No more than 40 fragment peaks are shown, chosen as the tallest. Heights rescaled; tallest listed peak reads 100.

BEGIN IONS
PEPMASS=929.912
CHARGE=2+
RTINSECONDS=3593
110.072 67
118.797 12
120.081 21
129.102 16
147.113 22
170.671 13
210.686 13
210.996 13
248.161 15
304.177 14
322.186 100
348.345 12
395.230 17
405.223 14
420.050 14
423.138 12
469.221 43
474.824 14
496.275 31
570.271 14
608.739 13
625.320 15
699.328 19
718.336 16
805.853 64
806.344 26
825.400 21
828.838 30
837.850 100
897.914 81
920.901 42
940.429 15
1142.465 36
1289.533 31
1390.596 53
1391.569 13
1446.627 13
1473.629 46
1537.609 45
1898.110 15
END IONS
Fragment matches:
- 110.072: immonium H
- 120.081: immonium F
- 129.102: y1-H2O
- 147.113: y1
- 248.161: y2
- 304.177: b3-H2O
- 322.186: b3
- 395.230: y3
- 405.223: b4-CH4SO
- 469.221: b4
- 496.275: y4
- 570.271: b5
- 608.739: b11-H2O++
- 625.320: y5
- 699.328: b6-H2O
- 805.853: y14-CH4SO++
- 806.344: b14++
- 825.400: y7
- 828.838: y14-H2O++
- 837.850: y14++
- 897.914: precursor-CH4SO++
- 920.901: precursor-H2O++
- 940.429: y8
- 1142.465: y10
- 1289.533: y11
- 1390.596: y12
- 1473.629: y13-CH4SO
Possible sequences:
* ALHM[Oxidation]TFSDDAEETFTK (prob. 0.99)
Modifications: oxidation on M4; Molecular formula: C80H119N19O30S; Calculated mass: 1857.8091 Da; Explained intensity: 83%; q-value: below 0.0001; Residues the ladder does not order: A1-L2, S7-D8, A10-E11

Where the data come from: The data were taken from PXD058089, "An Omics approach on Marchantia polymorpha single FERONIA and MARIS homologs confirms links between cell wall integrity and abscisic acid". The sample under study is from Marchantia polymorpha. Sample details: run type: fraction series; material: thallus with rhizoids; pooled conditions: Tak-1, Tak-2, Mpfer-1, Mpmri-1; extract: strong cation exchange fractionation; fraction: SCX fraction 8. The protease here was trypsin. Spectra were acquired by HCD fragmentation; the instrument was Q Exactive Plus.